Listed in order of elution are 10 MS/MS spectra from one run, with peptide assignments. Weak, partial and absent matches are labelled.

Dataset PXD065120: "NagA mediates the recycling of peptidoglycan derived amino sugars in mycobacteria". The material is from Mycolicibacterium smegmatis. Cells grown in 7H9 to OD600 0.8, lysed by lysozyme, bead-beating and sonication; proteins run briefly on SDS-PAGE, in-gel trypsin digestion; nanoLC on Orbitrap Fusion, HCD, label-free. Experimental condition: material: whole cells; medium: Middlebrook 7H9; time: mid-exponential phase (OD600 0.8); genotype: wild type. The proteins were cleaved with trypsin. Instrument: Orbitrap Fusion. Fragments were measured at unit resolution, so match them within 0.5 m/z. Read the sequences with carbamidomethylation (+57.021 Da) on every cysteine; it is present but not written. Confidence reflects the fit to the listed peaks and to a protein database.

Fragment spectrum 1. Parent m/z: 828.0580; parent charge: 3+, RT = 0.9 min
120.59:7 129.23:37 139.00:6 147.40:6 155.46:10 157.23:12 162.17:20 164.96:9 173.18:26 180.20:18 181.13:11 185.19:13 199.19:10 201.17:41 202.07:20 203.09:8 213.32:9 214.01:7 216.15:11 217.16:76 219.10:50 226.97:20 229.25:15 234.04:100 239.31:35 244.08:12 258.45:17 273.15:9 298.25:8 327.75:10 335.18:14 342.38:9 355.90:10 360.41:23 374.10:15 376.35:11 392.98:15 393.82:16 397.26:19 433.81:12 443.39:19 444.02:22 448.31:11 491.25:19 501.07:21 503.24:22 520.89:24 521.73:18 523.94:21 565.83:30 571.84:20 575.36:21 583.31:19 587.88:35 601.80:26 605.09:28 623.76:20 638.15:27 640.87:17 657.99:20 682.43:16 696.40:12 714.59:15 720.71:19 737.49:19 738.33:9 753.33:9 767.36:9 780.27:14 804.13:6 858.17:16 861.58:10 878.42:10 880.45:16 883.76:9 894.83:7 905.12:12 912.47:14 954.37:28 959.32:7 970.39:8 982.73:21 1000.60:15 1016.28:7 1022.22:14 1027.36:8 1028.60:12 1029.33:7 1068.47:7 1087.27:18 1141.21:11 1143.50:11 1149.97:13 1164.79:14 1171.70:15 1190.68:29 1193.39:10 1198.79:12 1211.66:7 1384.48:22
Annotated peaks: -
Ranking: none found

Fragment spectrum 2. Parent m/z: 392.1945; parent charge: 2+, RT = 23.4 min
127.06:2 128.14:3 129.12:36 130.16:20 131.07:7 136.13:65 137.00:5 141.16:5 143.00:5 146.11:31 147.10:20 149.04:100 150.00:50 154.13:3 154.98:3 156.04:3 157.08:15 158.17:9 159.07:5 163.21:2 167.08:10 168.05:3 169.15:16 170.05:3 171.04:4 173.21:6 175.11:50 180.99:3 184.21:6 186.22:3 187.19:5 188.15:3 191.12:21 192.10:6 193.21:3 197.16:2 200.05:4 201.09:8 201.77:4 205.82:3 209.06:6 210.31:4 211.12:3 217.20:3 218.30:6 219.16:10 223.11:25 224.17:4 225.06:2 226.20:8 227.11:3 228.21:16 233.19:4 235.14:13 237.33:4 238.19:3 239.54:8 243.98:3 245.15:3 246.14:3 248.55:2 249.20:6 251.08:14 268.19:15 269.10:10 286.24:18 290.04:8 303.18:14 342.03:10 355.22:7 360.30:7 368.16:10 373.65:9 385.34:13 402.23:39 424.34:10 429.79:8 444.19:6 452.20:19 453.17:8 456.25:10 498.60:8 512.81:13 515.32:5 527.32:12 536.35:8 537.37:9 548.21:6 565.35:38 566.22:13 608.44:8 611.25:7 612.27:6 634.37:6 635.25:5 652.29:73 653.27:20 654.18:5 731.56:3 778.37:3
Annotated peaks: -
Ranking: no confident match

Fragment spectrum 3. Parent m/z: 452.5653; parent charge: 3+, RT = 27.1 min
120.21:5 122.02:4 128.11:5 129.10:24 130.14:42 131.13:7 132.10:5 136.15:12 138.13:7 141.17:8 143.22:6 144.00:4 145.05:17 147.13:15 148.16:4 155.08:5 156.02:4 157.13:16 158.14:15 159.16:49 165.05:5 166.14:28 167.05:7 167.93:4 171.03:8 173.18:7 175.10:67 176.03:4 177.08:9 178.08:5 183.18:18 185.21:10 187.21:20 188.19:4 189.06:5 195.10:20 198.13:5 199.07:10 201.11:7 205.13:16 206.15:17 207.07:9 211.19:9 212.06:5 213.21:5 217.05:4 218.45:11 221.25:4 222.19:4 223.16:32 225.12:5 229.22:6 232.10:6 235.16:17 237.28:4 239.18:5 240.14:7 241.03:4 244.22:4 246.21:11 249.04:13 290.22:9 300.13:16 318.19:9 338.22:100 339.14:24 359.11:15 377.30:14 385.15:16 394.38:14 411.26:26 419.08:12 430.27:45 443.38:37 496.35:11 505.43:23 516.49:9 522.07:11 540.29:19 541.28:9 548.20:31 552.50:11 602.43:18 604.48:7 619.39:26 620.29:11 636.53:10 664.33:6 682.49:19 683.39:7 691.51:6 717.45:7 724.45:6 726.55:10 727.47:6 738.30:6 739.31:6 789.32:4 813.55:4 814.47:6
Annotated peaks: 175.10 is y1+ | 411.26 is y3+ | 540.29 is y4+ | 726.55 is y5+ | 813.55 is y6+ | 244.22 is b2+ | 430.27 is b4+ | 157.13 is y1-H2O+ | 129.10 is a1+ | 159.16 is W immonium | 541.28 is y4+ iso1 | 727.47 is y5+ iso1
Ranking:
* RSGEISWEHVR - 0.95
Mods: none | Explained intensity: 21% | Order taken from the database: R1-S2, G3-E4, H9-V10

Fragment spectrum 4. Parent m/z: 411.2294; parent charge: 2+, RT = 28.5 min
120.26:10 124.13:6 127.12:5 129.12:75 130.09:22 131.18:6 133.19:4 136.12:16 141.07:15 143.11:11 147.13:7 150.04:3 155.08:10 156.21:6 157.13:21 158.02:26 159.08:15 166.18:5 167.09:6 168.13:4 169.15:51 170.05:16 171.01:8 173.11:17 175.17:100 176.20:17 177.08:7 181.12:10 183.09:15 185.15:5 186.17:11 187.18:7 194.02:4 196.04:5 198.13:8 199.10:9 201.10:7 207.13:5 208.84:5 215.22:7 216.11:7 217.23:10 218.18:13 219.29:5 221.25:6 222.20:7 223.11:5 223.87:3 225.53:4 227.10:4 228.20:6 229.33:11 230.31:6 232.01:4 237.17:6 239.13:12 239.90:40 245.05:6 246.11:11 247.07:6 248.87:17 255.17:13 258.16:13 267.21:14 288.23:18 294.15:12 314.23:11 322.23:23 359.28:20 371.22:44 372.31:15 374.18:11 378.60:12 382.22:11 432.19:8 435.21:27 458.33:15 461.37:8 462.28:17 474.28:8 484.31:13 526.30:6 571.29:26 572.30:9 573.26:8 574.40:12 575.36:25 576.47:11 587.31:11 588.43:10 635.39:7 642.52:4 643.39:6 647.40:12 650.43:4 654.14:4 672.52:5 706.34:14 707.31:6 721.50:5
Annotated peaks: 175.17 is y1+ | 288.23 is y2+ | 435.21 is y3+ | 706.34 is y6+ | 173.11 is b2+ | 647.40 is b6+ | 157.13 is y1-H2O+ | 155.08 is b2-H2O+ | 258.16 is a3+ | 120.26 is F immonium | 707.31 is y6+ iso1
Ranking:
* DGLTFLR - 0.45
* something unlisted - 0.55

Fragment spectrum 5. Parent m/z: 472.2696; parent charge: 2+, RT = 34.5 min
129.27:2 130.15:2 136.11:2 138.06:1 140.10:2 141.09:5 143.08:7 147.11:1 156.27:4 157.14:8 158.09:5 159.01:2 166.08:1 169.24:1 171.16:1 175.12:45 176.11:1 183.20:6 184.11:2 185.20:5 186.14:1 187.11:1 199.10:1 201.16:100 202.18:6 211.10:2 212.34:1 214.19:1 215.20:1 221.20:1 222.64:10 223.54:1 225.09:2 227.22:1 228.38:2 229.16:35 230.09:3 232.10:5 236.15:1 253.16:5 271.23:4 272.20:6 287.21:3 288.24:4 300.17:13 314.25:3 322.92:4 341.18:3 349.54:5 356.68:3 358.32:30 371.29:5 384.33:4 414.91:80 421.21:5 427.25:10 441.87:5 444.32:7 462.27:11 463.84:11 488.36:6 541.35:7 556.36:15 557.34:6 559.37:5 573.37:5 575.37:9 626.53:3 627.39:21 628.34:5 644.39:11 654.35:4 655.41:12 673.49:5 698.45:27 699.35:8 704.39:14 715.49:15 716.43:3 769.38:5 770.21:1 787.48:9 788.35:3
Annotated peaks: 175.12 is y1+ | 444.32 is y3+ | 573.37 is y4+ | 287.21 is y4++ | 644.39 is y5+ | 715.49 is y6+ | 358.32 is y6++ | 414.91 is y7++ | 229.16 is b2+ | 300.17 is b3+ | 371.29 is b4+ | 769.38 is b7+ | 157.14 is y1-H2O+ | 427.25 is y3-NH3+ | 556.36 is y4-NH3+ | 627.39 is y5-NH3+ | 698.45 is y6-NH3+ | 201.16 is a2+ | 272.20 is a3+ | 557.34 is y4-NH3+ iso1 | 628.34 is y5-NH3+ iso1 | 699.35 is y6-NH3+ iso1 | 716.43 is y6+ iso1 | 770.21 is b7+ iso1
Ranking:
* DLAAELRR - 0.90
Mods: none | Explained intensity: 66% | Order taken from the database: L6-R7

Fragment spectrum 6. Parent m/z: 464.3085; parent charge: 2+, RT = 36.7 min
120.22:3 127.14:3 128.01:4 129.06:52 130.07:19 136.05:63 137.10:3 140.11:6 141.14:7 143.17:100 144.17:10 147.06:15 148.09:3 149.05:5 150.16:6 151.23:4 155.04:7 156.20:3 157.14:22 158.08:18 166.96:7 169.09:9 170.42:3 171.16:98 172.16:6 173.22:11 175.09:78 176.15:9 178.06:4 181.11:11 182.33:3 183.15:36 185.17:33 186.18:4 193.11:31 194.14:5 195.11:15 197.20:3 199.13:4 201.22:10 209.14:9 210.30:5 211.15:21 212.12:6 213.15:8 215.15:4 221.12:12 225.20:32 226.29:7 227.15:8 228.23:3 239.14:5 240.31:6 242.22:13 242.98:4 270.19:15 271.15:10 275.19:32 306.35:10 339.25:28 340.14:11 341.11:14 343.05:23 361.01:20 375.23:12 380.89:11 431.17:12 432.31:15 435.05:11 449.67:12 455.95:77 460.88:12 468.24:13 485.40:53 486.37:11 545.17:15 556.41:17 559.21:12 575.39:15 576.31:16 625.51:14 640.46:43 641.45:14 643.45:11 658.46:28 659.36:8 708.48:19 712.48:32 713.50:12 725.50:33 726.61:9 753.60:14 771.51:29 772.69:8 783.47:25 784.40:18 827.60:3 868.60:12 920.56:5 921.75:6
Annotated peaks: 175.09 is y1+ | 432.31 is y4+ | 545.17 is y5+ | 658.46 is y6+ | 771.51 is y7+ | 270.19 is b2+ | 640.46 is b6+ | 753.60 is b7+ | 157.14 is y1-H2O+ | 129.06 is a1+ | 242.22 is a2+ | 641.45 is b6+ iso1 | 659.36 is y6+ iso1 | 772.69 is y7+ iso1
Ranking:
* RLLLSGIR - 0.90
Mods: none | Explained intensity: 21% | Order taken from the database: S5-G6

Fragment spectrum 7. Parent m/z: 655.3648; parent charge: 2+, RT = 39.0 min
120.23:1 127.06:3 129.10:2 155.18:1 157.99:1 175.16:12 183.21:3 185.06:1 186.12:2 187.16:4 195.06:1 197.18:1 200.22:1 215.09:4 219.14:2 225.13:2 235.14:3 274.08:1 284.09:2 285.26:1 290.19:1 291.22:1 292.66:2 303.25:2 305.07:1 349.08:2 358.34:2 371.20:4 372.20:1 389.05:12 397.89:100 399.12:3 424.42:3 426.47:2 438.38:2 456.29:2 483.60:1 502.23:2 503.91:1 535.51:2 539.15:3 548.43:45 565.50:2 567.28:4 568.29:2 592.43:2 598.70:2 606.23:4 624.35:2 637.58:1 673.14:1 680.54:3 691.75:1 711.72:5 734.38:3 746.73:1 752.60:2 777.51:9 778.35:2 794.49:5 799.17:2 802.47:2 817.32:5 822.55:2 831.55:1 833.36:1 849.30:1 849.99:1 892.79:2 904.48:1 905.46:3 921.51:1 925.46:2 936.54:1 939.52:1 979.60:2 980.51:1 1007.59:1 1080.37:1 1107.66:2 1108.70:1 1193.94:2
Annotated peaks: 175.16 is y1+ | 371.20 is y3+ | 794.49 is y7+ | 397.89 is y7++ | 548.43 is y10++ | 215.09 is b2+ | 567.28 is y5-NH3+ | 680.54 is y6-NH3+ | 777.51 is y7-NH3+ | 979.60 is y9-NH3+ | 187.16 is a2+ | 389.05 is y7-H2O++ or y7-NH3++ | 372.20 is y3+ iso1 | 778.35 is y7-NH3+ iso1 | 980.51 is y9-NH3+ iso1
Ranking:
* VDVSDPLGRPVR - 0.90
Mods: none | Explained intensity: 63% | Order taken from the database: V1-D2, V3-D5, P6-R9, P10-V11

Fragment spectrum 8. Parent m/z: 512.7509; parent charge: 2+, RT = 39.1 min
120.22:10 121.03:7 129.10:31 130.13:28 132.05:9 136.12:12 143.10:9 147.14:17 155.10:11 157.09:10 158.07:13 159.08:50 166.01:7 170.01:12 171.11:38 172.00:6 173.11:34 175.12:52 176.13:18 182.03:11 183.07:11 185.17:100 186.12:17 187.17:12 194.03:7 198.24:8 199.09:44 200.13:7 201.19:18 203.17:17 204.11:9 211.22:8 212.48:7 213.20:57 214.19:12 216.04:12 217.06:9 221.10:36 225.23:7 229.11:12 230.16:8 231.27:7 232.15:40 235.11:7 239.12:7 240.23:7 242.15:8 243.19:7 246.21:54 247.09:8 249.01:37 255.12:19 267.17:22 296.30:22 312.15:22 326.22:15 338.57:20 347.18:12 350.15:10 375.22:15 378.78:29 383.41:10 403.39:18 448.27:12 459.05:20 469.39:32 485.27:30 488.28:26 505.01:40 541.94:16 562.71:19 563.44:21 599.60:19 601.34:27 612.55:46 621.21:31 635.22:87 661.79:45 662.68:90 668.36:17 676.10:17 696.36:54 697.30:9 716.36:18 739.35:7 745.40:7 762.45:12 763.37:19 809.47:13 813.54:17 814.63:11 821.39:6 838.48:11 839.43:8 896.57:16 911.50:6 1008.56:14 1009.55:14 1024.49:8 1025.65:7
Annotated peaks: 147.14 is y1+ | 347.18 is y3+ | 696.36 is y6+ | 809.47 is y7+ | 896.57 is y8+ | 129.10 is b2+ | 216.04 is b3+ | 198.24 is b3-H2O+ | 120.22 is F immonium | 697.30 is y6+ iso1
Ranking:
* GASLSDFAEK - 0.50
* something unlisted - 0.50

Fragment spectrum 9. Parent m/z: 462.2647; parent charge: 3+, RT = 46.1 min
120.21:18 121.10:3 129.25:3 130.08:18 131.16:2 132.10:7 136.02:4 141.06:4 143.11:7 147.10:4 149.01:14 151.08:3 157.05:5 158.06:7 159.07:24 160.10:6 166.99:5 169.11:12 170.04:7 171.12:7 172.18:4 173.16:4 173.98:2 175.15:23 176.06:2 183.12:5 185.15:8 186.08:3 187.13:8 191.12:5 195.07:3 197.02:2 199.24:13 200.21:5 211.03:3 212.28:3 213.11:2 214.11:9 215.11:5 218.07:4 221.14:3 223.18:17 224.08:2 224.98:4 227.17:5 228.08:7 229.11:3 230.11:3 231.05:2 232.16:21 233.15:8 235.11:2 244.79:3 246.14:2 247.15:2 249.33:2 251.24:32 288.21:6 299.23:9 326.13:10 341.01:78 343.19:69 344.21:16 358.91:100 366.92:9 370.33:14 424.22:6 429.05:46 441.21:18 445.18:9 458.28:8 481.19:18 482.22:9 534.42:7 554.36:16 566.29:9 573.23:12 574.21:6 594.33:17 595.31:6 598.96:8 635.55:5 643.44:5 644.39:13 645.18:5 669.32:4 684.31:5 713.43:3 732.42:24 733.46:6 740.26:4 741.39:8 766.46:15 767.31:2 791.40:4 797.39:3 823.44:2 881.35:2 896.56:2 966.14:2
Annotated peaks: 147.10 is y1+ | 218.07 is y2+ | 534.42 is y6+ | 732.42 is y8+ | 143.11 is b2+ | 214.11 is b3+ | 441.21 is b5+ | 554.36 is b6+ | 130.08 is y1-NH3+ | 299.23 is a4+ | 366.92 is y8++ or b8-H2O++ | 733.46 is y8+ iso1
Ranking:
* AAALNIVPTSTGAAK - 0.90
Mods: none | Explained intensity: 13% | Order taken from the database: L4-N5, P8-T9, S10-A13

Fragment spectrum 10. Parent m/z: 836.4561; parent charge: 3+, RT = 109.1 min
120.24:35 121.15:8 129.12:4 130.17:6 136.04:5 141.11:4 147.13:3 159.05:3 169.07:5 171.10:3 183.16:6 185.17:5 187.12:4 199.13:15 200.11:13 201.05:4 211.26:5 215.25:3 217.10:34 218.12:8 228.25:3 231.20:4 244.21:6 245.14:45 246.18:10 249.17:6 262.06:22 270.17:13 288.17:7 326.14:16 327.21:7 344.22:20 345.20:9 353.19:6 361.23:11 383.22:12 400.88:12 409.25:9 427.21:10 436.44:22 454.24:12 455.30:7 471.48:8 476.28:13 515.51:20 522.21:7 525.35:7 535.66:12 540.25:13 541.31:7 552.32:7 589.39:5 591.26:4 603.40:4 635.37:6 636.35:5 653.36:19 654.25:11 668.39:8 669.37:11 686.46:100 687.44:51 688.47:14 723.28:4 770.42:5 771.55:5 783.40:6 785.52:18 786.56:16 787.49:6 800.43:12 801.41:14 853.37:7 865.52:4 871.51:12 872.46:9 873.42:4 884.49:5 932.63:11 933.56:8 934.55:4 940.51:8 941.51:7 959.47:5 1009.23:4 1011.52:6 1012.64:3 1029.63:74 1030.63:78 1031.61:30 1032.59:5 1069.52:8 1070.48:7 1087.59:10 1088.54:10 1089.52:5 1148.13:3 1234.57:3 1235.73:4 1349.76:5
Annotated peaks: -
Ranking: no reliable match